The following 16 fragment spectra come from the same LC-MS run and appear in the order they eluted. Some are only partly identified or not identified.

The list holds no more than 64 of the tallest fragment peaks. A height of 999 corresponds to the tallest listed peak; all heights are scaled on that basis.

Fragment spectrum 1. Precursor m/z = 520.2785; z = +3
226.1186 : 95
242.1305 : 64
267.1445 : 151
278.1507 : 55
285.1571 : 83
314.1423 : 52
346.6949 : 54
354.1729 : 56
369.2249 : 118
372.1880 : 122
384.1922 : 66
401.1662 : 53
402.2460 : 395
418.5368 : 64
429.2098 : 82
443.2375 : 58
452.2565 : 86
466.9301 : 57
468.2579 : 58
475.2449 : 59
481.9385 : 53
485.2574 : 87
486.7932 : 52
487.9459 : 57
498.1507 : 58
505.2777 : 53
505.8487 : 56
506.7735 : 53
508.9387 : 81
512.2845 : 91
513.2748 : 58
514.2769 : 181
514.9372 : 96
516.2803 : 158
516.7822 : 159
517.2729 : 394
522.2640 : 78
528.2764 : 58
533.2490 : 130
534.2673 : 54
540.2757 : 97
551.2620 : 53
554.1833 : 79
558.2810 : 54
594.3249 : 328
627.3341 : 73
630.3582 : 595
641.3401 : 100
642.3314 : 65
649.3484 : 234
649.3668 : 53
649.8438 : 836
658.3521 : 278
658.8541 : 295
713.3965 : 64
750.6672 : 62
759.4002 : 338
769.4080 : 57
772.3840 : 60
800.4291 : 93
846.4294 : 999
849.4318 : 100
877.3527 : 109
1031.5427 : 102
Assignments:
402.25 y3 +NLR
517.27 y4 +D
630.36 y5 +L
759.40 y6 +E
846.43 y7 +S
1031.54 y8 +K[+57.0215]
516.28 y8^2
594.32 y10^2 +GV
658.35 y11^2 +Q
481.94 y12^3 +K
372.19 b3 +DKQ
429.21 b4 +G
528.28 b5 +V
713.40 b6 +K[+57.0215]
800.43 b7 +S
649.35 y11-H2O^2
649.84 y11-NH3^2
226.12 b2-H2O
354.17 b3-H2O
514.28 precursor-H2O^3
285.16 internal-QGV
516.78 y8^2+i
658.85 y11^2+i
Candidate peptides:
1) DKQGVK[+57.0215]SELDNLR 0.90
Calculated mass: 1557.8111 Da | Error: +1.7 ppm | Intensity explained: 67% | Backbone bonds with an ion: 10 of 12 | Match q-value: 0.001 | Measured neutral mass: 1557.814 Da | Stretches of unproven order: N11-R13

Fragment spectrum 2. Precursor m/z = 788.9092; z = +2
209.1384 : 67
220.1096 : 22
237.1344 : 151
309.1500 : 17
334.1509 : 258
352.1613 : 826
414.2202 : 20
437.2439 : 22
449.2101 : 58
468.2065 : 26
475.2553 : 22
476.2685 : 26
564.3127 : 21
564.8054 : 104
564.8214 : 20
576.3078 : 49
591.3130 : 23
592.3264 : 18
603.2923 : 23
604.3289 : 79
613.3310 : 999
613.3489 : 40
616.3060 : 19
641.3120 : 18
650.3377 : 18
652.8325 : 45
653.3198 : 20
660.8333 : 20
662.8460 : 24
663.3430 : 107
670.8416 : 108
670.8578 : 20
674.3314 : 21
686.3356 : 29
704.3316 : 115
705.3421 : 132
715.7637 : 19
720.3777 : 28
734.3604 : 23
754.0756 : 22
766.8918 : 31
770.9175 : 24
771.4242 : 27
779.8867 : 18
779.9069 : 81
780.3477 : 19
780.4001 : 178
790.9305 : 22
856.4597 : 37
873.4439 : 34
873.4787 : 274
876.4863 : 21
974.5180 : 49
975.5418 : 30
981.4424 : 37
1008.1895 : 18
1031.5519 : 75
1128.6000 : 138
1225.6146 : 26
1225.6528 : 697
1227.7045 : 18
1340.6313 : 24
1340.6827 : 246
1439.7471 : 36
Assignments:
475.26 y4
576.31 y5 +T
663.34 y6 +S
873.48 y8 +PL
437.24 y8^2
974.52 y9 +T
1031.55 y10 +G
1128.60 y11 +P
564.81 y11^2
1225.65 y12 +P
613.33 y12^2
1340.68 y13 +D
670.84 y13^2
1439.75 y14 +V
720.38 y14^2
237.13 b2 +HV
352.16 b3 +D
449.21 b4 +P
603.29 b6 +PG
704.33 b7 +T
616.31 b12^2
856.46 y8-NH3
604.33 y12-H2O^2
334.15 b3-H2O
686.34 b7-H2O
209.14 a2
779.89 precursor-H2O^2
780.40 precursor-NH3^2
Candidate peptides:
1) HVDPPGTPLSTT[+27.9949]QAK 0.85
Calculated mass: 1575.7893 Da | Error: +9.2 ppm | Intensity explained: 82% | Backbone bonds with an ion: 11 of 14 | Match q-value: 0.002 | Measured neutral mass: 1575.804 Da | Stretches of unproven order: P8-L9, Q13-K15

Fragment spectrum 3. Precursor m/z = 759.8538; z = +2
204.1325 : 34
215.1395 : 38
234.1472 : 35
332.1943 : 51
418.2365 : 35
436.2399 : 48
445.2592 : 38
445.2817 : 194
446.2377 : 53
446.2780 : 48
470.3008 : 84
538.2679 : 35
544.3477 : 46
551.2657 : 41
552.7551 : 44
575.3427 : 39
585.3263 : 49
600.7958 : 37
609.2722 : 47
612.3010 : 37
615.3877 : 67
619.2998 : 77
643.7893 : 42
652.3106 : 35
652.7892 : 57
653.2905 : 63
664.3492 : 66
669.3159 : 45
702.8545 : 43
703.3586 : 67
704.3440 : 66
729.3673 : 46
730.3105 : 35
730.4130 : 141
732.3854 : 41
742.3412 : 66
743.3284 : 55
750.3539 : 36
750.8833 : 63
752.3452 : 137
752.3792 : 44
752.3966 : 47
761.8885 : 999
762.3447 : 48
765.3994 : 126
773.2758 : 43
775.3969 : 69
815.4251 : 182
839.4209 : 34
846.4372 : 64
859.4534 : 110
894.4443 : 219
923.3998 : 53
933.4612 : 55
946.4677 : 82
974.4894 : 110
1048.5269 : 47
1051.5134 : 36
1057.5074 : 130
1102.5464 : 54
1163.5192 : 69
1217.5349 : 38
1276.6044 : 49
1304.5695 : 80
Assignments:
204.13 y2 +GK
332.19 y3 +Q
445.28 y4 +L
544.35 y5 +V
615.39 y6 +A
730.41 y7 +D
859.45 y8 +E
1102.55 y10 +NE
Candidate peptides:
1) ETAN[+0.9840]NEEDAVLQGK 0.70
2) ETANNEEDAVLQGK as its M+1 isotope 0.15
The 1 Da shift has two readings: isotope or deamidation.
Source protein: U3 small nucleolar RNA-associated protein 6-like protein (EDS130_LOCUS5533, A0A813TPH1) | Measured neutral mass: 1517.693 Da

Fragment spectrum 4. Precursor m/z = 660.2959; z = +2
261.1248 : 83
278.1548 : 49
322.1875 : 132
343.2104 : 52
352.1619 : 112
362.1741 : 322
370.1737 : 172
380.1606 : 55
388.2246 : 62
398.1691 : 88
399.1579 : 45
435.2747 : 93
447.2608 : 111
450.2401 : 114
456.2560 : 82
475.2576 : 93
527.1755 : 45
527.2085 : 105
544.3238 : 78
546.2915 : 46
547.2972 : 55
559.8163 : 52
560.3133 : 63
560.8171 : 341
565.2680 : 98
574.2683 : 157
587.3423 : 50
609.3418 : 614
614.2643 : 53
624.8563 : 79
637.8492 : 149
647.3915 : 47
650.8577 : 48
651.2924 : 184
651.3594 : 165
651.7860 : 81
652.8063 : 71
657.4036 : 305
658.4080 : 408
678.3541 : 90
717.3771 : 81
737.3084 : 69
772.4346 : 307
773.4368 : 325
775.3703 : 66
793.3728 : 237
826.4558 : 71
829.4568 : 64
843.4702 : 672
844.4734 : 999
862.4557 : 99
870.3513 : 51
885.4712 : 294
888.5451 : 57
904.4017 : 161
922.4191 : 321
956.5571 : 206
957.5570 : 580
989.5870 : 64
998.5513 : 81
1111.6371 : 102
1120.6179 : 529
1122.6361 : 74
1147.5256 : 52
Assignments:
278.15 y2 +MK
450.24 y4 +TA
565.27 y5 +D
678.35 y6 +I
793.37 y7 +D
922.42 y8 +E
1147.53 y11 +AT[-18.0106]A
574.27 y11^2
398.17 b5
527.21 b6 +E
870.35 b9 +DID
261.12 y2-NH3
775.37 y7-H2O
904.40 y8-H2O
380.16 b5-H2O
737.31 b8-H2O
370.17 a5
651.29 precursor-H2O^2
651.79 precursor-NH3^2
Candidate peptides:
1) GDAT[-18.0106]AEDIDTAMK 0.75
2) GD[-18.0106]ATAEDIDTAMK 0.10
Localization is not certain.
Measured neutral mass: 1318.577 Da

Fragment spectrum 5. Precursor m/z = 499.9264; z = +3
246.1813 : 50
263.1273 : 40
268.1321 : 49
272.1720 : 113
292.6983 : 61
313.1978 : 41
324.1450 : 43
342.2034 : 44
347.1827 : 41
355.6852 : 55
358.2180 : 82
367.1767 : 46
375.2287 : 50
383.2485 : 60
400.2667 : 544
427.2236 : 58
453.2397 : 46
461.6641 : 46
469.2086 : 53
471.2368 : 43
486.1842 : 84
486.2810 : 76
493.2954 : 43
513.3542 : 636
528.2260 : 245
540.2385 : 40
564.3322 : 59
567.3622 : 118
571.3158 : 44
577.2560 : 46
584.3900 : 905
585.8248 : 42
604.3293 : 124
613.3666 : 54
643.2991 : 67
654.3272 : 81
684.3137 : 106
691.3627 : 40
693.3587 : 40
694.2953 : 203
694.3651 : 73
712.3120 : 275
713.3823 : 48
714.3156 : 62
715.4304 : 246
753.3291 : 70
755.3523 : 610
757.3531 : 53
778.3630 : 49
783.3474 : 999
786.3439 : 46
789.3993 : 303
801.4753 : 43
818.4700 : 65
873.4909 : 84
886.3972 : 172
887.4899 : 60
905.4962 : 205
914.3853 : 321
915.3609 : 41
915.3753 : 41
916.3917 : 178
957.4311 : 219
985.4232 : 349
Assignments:
272.17 y2 +PR
400.27 y3 +K
513.35 y4 +I
584.39 y5 +A
292.70 y5^2
715.43 y6 +M
358.22 y6^2
873.49 y8 +SA
613.37 y11^2 +VRP
528.23 b4
712.31 b6 +PS
783.35 b7 +A
914.39 b8 +M
985.42 b9 +A
567.36 y5-NH3
694.30 b6-H2O
684.31 a6
755.35 a7
886.40 a8
957.43 a9
Candidate peptides:
1) C[+39.9949]EVRPSAMAIKPR 0.75
Measured neutral mass: 1496.757 Da

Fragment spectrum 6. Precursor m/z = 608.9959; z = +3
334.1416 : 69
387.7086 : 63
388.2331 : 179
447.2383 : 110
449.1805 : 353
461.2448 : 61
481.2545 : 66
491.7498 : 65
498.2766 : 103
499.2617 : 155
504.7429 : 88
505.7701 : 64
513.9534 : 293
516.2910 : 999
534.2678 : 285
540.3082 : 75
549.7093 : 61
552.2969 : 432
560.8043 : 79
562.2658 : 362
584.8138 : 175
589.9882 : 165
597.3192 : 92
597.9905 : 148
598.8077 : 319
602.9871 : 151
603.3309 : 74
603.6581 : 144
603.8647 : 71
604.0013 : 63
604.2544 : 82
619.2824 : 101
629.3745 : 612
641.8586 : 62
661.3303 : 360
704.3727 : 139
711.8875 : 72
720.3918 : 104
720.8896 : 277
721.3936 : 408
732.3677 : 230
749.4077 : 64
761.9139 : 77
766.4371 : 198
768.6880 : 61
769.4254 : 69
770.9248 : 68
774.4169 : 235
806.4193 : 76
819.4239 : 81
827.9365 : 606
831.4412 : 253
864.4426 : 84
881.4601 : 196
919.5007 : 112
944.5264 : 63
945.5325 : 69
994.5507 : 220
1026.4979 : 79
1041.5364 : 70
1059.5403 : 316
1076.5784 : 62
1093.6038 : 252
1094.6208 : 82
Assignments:
388.23 y3 +VNR
516.29 y4 +Q
629.37 y5 +I
766.44 y6 +H
881.46 y7 +D
994.55 y8 +I
1093.60 y9 +V
720.89 y12^2 +D[-18.0106]HL
513.95 y13^3 +V
827.94 y14^2 +D
552.30 y14^3
589.99 y15^3 +L
619.28 b6
732.37 b7 +L
831.44 b8 +V
944.53 b9 +I
1059.54 b10 +D
598.81 b11^2 +H
498.28 y4-H2O
499.26 y4-NH3
749.41 y6-NH3
864.44 y7-NH3
1076.58 y9-NH3
711.89 y12-H2O^2
761.91 y13-NH3^2
819.42 y14-NH3^2
1041.54 b10-H2O
704.37 a7
602.99 precursor-H2O^3
603.33 precursor-NH3^3
447.24 internal-VD[-18.0106]HL
449.18 internal-DVD[-18.0106]H
721.39 y12^2+i
945.53 b9+i
Candidate peptides:
1) GLDVD[-18.0106]HLVIDHIQVNR 0.85
Calculated mass: 1823.9642 Da | Error: +0.9 ppm | Intensity explained: 69% | Backbone bonds with an ion: 12 of 15 | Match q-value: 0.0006 | Measured neutral mass: 1823.966 Da | Stretches of unproven order: D5-H6, V14-R16

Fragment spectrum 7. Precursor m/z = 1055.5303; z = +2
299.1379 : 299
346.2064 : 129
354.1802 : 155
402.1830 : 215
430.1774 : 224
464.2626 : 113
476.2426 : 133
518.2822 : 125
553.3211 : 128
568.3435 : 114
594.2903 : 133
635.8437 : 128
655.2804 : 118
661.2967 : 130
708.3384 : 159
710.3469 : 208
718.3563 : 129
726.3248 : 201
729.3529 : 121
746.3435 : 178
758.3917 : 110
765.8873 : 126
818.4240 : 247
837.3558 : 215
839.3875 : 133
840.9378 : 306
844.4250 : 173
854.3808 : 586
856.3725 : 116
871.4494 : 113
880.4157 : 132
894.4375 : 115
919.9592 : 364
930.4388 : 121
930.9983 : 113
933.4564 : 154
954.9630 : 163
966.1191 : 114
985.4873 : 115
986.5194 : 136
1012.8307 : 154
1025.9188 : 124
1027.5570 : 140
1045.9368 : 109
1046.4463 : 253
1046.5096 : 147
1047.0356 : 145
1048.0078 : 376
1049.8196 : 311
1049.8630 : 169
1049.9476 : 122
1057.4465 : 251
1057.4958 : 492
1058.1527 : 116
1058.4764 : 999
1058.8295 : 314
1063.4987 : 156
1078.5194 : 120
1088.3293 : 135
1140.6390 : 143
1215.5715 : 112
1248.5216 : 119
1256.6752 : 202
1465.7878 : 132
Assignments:
476.24 y4
818.42 y7 +QLT
933.46 y8 +D
1256.68 y11 +PII
840.94 y15^2
299.14 b3 +PSN
430.18 b4 +M
655.28 b6 +PQ
726.32 b7 +A
854.38 b8 +Q
954.96 y17-NH3^2
837.36 b8-NH3
402.18 a4
1046.51 precursor-H2O^2
Candidate peptides:
1) PSNMPQAQPIIDQLTEEAK 0.90
Calculated mass: 2109.0412 Da | Error: +2.3 ppm | Intensity explained: 26% | Backbone bonds with an ion: 8 of 18 | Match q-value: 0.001 | Measured neutral mass: 2109.046 Da | Stretches of unproven order: P1-N3, P5-Q6, P9-I11, Q13-T15, E16-K19

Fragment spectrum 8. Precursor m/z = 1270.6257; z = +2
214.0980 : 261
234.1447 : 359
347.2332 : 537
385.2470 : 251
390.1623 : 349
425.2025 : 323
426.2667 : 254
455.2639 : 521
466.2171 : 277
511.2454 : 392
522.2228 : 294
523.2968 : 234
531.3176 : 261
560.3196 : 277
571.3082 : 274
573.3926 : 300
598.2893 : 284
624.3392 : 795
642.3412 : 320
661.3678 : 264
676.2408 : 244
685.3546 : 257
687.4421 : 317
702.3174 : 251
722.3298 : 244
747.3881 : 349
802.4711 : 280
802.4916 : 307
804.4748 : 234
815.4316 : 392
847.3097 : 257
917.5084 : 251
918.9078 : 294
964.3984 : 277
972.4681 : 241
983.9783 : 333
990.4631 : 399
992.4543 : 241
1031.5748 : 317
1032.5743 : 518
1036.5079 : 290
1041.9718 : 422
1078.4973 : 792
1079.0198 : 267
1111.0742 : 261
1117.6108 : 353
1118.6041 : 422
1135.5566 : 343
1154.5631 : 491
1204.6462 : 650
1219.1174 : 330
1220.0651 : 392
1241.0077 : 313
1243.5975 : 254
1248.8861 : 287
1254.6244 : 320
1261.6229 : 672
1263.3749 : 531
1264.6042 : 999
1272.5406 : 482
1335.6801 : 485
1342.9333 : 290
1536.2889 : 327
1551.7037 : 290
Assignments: -
Candidate peptides: no peptide assigned
Measured neutral mass: 2539.237 Da

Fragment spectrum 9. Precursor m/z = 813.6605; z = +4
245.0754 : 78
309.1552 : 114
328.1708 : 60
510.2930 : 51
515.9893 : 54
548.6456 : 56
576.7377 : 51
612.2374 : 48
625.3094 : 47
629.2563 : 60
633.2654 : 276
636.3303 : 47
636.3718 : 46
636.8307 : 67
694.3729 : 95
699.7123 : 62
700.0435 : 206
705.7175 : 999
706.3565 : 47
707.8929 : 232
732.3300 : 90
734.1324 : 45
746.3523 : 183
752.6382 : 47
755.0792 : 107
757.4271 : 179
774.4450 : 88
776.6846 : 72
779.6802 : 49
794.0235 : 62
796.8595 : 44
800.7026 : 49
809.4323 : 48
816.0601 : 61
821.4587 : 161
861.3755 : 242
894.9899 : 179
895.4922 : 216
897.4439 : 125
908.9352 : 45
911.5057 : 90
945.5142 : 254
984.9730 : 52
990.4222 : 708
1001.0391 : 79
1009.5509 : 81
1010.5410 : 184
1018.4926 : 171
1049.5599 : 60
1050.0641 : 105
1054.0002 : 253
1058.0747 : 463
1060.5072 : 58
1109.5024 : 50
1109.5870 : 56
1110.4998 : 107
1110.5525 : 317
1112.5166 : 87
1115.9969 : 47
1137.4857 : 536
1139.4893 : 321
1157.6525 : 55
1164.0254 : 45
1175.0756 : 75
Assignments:
774.45 y6
911.51 y7 +H
1157.65 y9 +VF
707.89 y12^2 +GSI
757.43 y13^2 +V
821.46 y14^2 +Q
894.99 y15^2 +F
945.51 y16^2 +T
1009.55 y17^2 +Q
1058.07 y18^2 +P
705.72 y18^3
633.27 b5
746.35 b6 +I
861.38 b7 +D
990.42 b8 +E
1137.49 b9 +F
732.33 b12^2 +PQT
1001.04 y17-NH3^2
1049.56 y18-NH3^2
796.86 b13-H2O^2
245.08 internal-DE
895.49 y15^2+i
1050.06 y18-NH3^2+i
Candidate peptides:
1) RMETDIDEFPQTFQVGSIVFHTE[+14.0157]NLKR 0.60
2) RMETDIDEFPQTFQVGSIVFHTENLK[+14.0157]R 0.20
3) RMETDIDEFPQTFQVGSIVFHTENLKR[+14.0157] 0.05
Localization is not certain.
Measured neutral mass: 3250.613 Da

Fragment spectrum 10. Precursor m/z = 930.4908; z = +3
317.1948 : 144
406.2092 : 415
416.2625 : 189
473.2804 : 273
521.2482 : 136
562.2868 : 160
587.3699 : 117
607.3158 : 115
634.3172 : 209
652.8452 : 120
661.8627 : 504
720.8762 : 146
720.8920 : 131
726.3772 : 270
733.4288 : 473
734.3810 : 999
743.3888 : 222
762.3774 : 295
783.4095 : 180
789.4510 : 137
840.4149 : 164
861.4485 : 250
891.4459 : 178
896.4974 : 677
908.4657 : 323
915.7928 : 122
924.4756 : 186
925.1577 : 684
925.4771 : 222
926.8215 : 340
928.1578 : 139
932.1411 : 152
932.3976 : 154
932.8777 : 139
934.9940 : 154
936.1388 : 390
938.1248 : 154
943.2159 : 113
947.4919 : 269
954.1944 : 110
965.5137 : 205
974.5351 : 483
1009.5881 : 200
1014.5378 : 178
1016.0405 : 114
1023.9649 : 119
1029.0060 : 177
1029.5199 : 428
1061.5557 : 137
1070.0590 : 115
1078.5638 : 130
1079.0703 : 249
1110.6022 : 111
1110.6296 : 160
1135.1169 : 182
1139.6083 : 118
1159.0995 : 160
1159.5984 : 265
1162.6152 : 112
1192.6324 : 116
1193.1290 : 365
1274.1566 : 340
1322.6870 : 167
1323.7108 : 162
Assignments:
317.19 y3 +AAR
416.26 y4 +V
473.28 y5 +G
733.43 y7 +FL
406.21 b3 +NKY
634.32 b5 +DL
762.38 b6 +Q
861.45 b7 +V
974.54 b8 +L
1192.63 y11-NH3
726.38 y13-H2O^2
734.38 a6
Candidate peptides:
1) NKYDLQVLTDKYPDTLFFLGVAAR as its M+2 isotope 0.75
Measured neutral mass: 2788.451 Da (M+2 peak)

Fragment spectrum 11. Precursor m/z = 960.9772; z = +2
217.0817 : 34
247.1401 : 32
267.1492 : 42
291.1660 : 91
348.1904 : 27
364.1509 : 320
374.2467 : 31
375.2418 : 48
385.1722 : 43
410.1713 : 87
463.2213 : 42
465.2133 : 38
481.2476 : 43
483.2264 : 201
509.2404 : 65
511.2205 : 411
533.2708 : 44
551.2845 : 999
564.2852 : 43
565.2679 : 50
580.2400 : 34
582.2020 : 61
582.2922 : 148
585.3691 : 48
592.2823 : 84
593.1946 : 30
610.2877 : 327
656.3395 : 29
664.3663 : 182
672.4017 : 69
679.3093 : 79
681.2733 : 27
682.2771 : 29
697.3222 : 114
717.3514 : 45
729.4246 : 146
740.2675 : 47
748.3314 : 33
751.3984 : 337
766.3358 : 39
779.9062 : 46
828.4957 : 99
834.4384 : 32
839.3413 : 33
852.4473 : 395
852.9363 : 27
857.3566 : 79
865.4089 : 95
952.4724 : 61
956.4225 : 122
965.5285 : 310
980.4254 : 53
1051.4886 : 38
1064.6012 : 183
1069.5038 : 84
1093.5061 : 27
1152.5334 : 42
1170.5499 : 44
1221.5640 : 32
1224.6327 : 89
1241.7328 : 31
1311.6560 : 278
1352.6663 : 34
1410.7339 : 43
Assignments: -
Candidate peptides: unidentified
Measured neutral mass: 1919.940 Da

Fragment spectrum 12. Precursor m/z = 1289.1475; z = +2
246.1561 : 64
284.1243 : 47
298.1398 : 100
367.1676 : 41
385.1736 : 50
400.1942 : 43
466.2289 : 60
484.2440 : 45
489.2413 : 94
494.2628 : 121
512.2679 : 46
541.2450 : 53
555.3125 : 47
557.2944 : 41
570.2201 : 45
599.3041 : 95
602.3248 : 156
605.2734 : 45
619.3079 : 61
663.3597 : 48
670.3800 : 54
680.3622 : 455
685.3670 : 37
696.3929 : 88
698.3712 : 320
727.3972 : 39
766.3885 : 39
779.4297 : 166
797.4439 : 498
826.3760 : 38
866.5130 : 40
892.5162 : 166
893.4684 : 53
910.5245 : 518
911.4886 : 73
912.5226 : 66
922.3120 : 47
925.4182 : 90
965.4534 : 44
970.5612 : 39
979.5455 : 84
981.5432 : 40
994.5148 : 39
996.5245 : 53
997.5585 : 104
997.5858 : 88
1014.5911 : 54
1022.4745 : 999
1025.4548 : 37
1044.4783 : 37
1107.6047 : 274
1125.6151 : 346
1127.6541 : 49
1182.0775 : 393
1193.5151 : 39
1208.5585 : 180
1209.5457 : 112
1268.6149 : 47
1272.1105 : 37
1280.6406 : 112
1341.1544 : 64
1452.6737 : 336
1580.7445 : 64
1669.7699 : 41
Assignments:
246.16 y2 +AR
489.24 y4 +DQ
602.32 y5 +L
925.42 y7 +C[+57.0215]Y
1022.47 y8 +P
1208.56 y9 +W
1452.67 y11 +PF
1580.74 y12 +Q
1182.08 y20^2
696.39 b7
298.14 internal-PEA
385.17 internal-PEAS
484.24 internal-PEASV
Candidate peptides:
1) VLPEASVVISQPFWPC[+57.0215]YLDQAR as its M+2 isotope 0.90
Calculated mass: 2574.2941 Da | Intensity explained: 34% | Backbone bonds with an ion: 10 of 21 | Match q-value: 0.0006 | Measured neutral mass: 2576.280 Da (M+2 peak) | Stretches of unproven order: V1-L2, P3-V7, V8-S10, P12-F13, C16-Y17, D19-Q20, A21-R22

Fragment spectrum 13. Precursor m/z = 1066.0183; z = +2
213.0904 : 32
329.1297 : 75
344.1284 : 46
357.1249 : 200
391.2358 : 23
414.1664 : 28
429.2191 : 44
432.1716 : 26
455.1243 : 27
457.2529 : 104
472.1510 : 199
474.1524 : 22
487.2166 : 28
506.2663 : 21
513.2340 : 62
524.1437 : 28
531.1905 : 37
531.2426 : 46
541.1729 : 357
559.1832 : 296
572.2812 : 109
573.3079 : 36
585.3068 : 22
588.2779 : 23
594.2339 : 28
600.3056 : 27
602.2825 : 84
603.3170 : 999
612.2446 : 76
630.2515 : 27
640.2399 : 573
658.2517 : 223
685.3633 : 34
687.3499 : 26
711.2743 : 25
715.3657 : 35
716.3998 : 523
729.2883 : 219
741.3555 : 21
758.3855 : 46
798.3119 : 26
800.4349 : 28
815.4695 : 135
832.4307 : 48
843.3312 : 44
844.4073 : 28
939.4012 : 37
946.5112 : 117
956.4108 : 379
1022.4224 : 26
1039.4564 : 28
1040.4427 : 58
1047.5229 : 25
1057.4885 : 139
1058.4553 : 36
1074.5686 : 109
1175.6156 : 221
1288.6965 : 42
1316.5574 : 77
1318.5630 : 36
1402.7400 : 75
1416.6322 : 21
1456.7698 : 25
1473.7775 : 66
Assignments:
391.24 y3 +MIK
506.27 y4 +D
603.32 y5 +P
716.40 y6 +L
815.47 y7 +V
946.51 y8 +M
1074.57 y9 +Q
1175.62 y10 +T
1288.70 y11 +L
1402.74 y12 +N
1473.78 y13 +A
357.12 b3 +C[+57.0215]N[-17.0265]V
472.15 b4 +D
559.18 b5 +S
658.25 b6 +V
729.29 b7 +A
843.33 b8 +N
956.41 b9 +L
1316.56 b12 +TQM
585.31 y5-H2O
1456.77 y13-NH3
455.12 b4-NH3
541.17 b5-H2O
640.24 b6-H2O
711.27 b7-H2O
939.40 b9-NH3
1039.46 b10-H2O
1040.44 b10-NH3
329.13 a3
531.19 a5
630.25 a6
1057.49 precursor-NH3^2
344.13 internal-PDM
Candidate peptides:
1) C[+57.0215]N[-17.0265]VDSVANLTQMVLPDMIK 0.75
Measured neutral mass: 2130.022 Da

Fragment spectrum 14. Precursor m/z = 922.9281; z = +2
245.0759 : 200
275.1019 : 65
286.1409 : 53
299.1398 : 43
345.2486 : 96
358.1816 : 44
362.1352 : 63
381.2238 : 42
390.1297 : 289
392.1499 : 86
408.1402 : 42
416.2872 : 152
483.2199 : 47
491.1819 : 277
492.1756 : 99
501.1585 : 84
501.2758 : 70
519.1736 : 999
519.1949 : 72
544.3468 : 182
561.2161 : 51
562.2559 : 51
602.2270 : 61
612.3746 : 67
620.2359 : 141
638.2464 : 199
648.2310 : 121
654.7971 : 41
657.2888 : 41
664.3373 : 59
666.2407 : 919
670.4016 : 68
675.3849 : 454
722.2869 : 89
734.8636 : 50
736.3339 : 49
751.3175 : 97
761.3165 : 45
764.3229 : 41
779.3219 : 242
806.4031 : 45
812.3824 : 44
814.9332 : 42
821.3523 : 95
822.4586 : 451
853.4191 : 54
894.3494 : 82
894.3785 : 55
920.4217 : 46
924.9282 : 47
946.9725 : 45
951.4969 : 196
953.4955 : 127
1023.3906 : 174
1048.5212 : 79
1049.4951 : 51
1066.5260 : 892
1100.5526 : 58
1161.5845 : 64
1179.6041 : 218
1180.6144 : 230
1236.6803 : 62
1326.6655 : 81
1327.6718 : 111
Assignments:
345.25 y3 +VVK
416.29 y4 +A
544.35 y5 +Q
675.38 y6 +M
822.46 y7 +F
951.50 y8 +E
1066.53 y9 +D
1179.60 y10 +I
1326.67 y11 +F
275.10 b2 +[-18.0106]-EY
390.13 b3 +D
519.17 b4 +E
666.24 b5 +F
779.32 b6 +I
894.35 b7 +D
1023.39 b8 +E
1048.52 y9-H2O
1049.50 y9-NH3
1161.58 y10-H2O
501.16 b4-H2O
648.23 b5-H2O
761.32 b6-H2O
362.14 a3
638.25 a5
245.08 internal-DE
408.14 internal-YDE
1180.61 y10+i
1327.67 y11+i
Candidate peptides:
1) [-18.0106]-EYDEFIDEFMQAVVK 0.75
Measured neutral mass: 1843.842 Da

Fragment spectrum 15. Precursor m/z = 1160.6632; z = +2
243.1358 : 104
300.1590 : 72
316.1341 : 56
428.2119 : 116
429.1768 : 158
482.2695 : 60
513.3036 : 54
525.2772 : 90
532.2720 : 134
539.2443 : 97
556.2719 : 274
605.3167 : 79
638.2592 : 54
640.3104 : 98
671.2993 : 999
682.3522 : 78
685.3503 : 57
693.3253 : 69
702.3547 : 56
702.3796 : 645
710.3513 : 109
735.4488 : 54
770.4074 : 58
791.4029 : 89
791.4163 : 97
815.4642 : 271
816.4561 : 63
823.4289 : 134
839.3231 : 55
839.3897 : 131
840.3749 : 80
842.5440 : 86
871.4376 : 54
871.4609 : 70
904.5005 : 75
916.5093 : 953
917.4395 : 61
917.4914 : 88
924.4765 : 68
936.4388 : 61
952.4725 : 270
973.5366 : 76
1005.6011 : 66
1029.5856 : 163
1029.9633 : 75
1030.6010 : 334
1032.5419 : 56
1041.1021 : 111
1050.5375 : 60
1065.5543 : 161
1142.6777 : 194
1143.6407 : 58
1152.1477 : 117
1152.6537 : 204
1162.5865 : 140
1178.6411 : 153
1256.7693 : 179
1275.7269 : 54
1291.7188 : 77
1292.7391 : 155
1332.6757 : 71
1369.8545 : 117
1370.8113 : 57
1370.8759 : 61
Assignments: -
Candidate peptides: unassigned
Measured neutral mass: 2319.312 Da

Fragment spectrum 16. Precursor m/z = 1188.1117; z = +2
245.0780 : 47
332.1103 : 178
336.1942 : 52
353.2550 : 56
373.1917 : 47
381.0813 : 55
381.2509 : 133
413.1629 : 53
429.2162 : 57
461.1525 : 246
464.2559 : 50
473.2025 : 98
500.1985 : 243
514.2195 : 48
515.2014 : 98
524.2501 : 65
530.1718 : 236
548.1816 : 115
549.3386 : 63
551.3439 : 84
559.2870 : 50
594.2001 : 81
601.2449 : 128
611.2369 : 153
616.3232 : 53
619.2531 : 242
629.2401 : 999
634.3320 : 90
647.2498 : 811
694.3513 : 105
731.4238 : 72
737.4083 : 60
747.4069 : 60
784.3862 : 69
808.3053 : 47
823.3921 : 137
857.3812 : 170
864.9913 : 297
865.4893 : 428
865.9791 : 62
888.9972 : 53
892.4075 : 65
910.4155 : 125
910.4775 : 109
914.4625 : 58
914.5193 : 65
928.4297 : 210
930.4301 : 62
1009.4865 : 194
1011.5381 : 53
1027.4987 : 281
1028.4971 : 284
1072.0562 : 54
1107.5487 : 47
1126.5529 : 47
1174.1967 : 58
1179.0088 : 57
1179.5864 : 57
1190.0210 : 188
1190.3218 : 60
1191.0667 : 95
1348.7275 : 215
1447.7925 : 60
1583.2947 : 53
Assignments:
634.33 y5
747.41 y6 +I
910.48 y7 +Y
1348.73 y11
1447.79 y12 +V
864.99 y15^2 +PIA
914.52 y16^2 +V
332.11 b3 +SED
461.15 b4 +E
548.18 b5 +S
647.25 b6 +V
857.38 b8 +PI
928.43 b9 +A
1027.50 b10 +V
616.32 y5-H2O
530.17 b5-H2O
629.24 b6-H2O
910.42 b9-H2O
1009.49 b10-H2O
619.25 a6
1179.59 precursor-NH3^2
245.08 internal-ED
381.25 internal-VPIA
865.49 y15^2+i
1028.50 b10+i
Candidate peptides:
1) SEDESVPIAVPLLDYITNVMR[+14.0157] 0.80
Measured neutral mass: 2374.209 Da

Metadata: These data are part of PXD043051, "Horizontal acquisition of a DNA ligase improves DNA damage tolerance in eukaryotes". This one is from Adineta vaga. Sample conditions: material: whole animal soluble protein extract. The peptides result from digestion with trypsin. The instrument used was timsTOF Pro.